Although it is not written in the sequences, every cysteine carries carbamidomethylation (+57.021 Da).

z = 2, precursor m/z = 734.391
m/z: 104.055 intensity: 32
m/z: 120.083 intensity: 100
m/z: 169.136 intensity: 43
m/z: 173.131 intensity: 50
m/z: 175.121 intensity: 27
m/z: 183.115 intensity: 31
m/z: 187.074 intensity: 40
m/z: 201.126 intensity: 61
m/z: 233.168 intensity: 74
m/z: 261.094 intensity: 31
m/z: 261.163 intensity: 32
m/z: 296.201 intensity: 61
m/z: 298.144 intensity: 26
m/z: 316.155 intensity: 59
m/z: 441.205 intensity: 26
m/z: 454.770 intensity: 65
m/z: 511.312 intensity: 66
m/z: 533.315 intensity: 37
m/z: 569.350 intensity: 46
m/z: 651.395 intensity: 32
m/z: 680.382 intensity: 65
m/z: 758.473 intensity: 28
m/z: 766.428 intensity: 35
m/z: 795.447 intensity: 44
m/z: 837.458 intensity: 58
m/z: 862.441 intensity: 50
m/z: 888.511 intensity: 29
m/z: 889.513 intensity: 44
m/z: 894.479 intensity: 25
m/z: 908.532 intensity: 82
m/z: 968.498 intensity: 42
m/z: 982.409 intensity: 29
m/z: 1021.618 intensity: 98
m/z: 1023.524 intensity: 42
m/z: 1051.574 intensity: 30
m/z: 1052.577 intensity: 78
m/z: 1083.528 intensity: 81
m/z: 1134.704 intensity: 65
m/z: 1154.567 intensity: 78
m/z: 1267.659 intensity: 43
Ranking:
1) VTLADMADVLTYR | 0.99
Modified residues: none | Chemical formula: C64H106N16O21S | Calculated mass: 1466.7439 Da | Explained intensity: 30% | Backbone bonds with an ion: 7 of 12 | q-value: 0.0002 | Neutral mass: 1466.767 Da | Order taken from the database: V1-T2, A7-D8, V9-Y12
Assignments: 104.055 is immonium M; 173.131 is a2; 175.121 is y1; 183.115 is b2-H2O; 201.126 is b2; 296.201 is b3-H2O; 651.395 is y5; 837.458 is y7; 968.498 is y8; 1083.528 is y9; 1154.567 is y10; 1267.659 is y11

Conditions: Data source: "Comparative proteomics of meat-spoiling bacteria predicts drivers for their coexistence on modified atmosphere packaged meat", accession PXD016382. Conditions of this sample: material: bacterial cells; medium: meat simulation medium; time: exponential growth phase. Protein cleavage by trypsin. Fragmentation: HCD; instrument: Q Exactive HF-X.